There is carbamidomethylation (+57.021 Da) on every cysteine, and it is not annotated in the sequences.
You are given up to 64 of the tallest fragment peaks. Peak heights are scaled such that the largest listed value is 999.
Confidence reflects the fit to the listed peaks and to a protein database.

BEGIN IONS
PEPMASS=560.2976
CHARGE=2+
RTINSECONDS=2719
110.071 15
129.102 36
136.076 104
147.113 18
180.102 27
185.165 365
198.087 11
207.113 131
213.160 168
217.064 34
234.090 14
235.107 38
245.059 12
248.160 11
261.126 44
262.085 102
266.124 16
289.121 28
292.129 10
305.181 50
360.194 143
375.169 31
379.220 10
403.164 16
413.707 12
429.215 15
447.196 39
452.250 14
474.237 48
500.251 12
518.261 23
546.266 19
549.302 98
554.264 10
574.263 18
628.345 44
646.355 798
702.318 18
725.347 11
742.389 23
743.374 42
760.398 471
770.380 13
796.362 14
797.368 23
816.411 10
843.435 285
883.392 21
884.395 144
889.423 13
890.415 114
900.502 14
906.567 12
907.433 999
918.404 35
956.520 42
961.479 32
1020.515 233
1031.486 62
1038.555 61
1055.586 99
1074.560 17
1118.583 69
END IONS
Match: VIM(ox)NPPFGTK (very high, 99%)
Calculated mass: 1118.5794 Da
Precursor mass error: +1.1 ppm
Intensity explained: 75%
Backbone bonds with an ion: 9 of 9
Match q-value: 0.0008
Protein: rRNA N(6)-adenosine-methyltransferase METTL5 (METTL5, Q9NRN9)
Residues: 123-132
Order not shown by the fragments: none
Identified fragments:
  147.11 y1+
  248.16 y2+
  305.18 y3+
  452.25 y4+
  549.30 y5+
  646.36 y6+
  760.40 y7+
  907.43 y8+
  1020.52 y9+
  213.16 b2+
  360.19 b3+
  474.24 b4+
  129.10 y1-H2O+
  628.35 y6-H2O+
  742.39 y7-H2O+
  743.37 y7-NH3+
  843.44 y8-CH4SO+
  889.42 y8-H2O+
  956.52 y9-CH4SO+
  554.26 b5-NH3+
  185.17 a2+
  234.09 int. M(ox)N-CO
  261.13 int. IM(ox)
  262.09 int. M(ox)N
  375.17 int. IM(ox)N
  500.25 int. PPFGT
Probably co-isolated: AYSSYVHQY (2+, m/z 559.25): b2+ 235.11, y3+ 447.20, y4+ 546.27, y6+ 796.36, y7+ 883.39

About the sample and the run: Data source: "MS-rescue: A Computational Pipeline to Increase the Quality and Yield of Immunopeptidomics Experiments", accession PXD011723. Taxon: Homo sapiens. No digest: the peptides were measured without adding a protease. For these measurements the instrument was Orbitrap Fusion Lumos.